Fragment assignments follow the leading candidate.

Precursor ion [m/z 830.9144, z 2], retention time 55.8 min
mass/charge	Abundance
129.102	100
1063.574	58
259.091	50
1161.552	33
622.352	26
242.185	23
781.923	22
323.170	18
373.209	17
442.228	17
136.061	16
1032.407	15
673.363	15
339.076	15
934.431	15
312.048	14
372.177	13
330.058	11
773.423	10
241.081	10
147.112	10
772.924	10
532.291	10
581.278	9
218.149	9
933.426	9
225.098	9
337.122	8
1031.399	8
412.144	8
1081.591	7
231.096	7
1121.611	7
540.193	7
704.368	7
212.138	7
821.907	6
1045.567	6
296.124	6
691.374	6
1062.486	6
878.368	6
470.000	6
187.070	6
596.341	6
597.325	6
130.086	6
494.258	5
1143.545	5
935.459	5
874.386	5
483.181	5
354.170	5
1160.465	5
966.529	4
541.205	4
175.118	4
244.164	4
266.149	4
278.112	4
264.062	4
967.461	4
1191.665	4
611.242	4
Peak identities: 129.10 is y1-H2O, 130.09 is y1-NH3, 147.11 is y1, 231.10 is a2, 241.08 is b2-H2O, 242.19 is internal IK, 259.09 is b2, 266.15 is internal PPA, 354.17 is b3-H2O, 372.18 is b3, 373.21 is y3, 442.23 is y4-H3PO4, 494.26 is internal PPAEV, 532.29 is y10-H3PO4(2+), 581.28 is y10(2+), 596.34 is y11-H3PO4(2+), 597.33 is b5, 622.35 is internal PPAEVK, 781.92 is parent-H3PO4(2+), 821.91 is parent-H2O(2+), 966.53 is y9-H3PO4, 967.46 is y8, 1063.57 is y10-H3PO4, 1121.61 is b10, 1143.55 is y10-H2O, 1161.55 is y10, 1191.67 is y11-H3PO4
Candidate: EEIKPPAEVKS[Phospho]PEK (prob. 99%)
Formula: C70H118N17O27P
Theoretical neutral mass: 1659.8121 Da
Explained intensity: 61%
Measured neutral mass: 1659.814 Da
Order not fixed by the main ion series: A7-K10, P12-E13

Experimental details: Species listed for the study: Macaca mulatta and Rattus norvegicus. Protease for the digest: trypsin. The data come from Q Exactive.